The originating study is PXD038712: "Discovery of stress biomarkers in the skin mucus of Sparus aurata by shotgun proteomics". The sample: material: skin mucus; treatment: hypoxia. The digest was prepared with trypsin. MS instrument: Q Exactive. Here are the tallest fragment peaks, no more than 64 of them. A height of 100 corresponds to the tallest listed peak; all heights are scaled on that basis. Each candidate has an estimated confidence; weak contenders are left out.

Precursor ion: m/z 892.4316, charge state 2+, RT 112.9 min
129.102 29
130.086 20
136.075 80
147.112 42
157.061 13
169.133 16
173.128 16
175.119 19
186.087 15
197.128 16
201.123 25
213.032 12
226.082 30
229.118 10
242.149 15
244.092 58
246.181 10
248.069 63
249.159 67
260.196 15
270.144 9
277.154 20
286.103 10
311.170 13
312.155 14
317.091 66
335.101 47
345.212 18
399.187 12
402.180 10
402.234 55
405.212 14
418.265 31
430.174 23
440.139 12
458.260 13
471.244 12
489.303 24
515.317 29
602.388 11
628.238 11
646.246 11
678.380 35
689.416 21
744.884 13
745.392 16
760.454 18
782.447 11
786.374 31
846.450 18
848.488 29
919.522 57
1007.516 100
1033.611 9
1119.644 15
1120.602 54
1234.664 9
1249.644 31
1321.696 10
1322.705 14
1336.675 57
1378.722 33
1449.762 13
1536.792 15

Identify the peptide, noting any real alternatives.
SC[Carbamidomethyl]SLSEISC[Carbamidomethyl]ASLASALK - 0.99

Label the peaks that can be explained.
129.10 y1-18; 130.09 y1-17; 147.11 y1; 173.13 int SL-28; 201.12 int SL; 248.07 b2; 260.20 y2; 317.09 b3-18; 335.10 b3; 418.27 y4; 430.17 b4-18; 489.30 y5; 602.39 y6; 646.25 b6-18; 689.42 y7; 760.45 y8; 1007.52 y10; 1120.60 y11; 1249.64 y12; 1336.68 y13; 1449.76 y14; 1536.79 y15
Looks chimeric with: YLQGSDSIAGIYLGPTK (2+, m/z 891.97): 277.15 b2; 345.21 y3; 402.23 y4; 405.21 b3; 515.32 y5; 678.38 y6; 848.49 y8; 919.52 y9; 1119.64 y11; 1234.66 y12; 1321.70 y13; 1378.72 y14